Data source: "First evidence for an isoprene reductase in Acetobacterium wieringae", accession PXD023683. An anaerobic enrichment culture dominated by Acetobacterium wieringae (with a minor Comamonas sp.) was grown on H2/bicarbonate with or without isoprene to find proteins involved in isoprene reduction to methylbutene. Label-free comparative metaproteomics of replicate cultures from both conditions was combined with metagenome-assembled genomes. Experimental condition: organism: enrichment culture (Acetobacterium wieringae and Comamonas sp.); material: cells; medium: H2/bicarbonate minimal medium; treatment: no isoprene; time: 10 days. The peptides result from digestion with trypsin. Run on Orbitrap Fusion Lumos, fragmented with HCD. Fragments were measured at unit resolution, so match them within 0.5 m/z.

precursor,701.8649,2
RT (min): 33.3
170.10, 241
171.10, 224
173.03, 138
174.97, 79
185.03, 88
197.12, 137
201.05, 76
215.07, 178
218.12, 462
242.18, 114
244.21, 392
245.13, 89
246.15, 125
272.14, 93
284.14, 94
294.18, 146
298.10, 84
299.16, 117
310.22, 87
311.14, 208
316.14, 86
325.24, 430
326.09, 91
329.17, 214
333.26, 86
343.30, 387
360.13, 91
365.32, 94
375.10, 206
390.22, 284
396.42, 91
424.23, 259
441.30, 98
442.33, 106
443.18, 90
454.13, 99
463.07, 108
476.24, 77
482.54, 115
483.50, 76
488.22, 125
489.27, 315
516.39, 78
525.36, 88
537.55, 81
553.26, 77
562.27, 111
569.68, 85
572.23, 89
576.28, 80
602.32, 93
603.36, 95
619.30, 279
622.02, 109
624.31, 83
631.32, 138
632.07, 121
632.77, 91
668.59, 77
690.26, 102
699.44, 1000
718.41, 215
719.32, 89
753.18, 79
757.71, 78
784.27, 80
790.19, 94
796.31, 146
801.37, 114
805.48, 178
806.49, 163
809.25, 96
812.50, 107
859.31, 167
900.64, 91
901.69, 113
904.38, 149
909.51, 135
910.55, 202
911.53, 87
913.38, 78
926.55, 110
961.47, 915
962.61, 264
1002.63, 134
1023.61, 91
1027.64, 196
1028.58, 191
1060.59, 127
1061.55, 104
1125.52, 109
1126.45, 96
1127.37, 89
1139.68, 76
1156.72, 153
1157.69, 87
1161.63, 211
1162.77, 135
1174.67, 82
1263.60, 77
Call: GAITVGVSDMEVPK
Assignment confidence: confident
Calculated monoisotopic mass: 1401.7174 Da
Precursor error: -1.5 ppm
Bond coverage: 7 of 13
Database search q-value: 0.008
Order not shown by the fragments: G1-I3, T4-V5, M10-V12, P13-K14
Ion assignments: [(244.21, "y2 +PK"), (603.36, "y5 +MEV"), (718.41, "y6 +D"), (805.48, "y7 +S"), (904.38, "y8 +V"), (961.47, "y9 +G"), (1161.63, "y11 +TV"), (242.18, "b3 +GAI"), (442.33, "b5 +TV"), (424.23, "b5-H2O"), (913.38, "b10-H2O"), (325.24, "b4-H2O or y3-H2O"), (343.30, "y3 or b4"), (1060.59, "y10 or b11"), (719.32, "y6 M+1"), (962.61, "y9 M+1"), (1162.77, "y11 M+1")]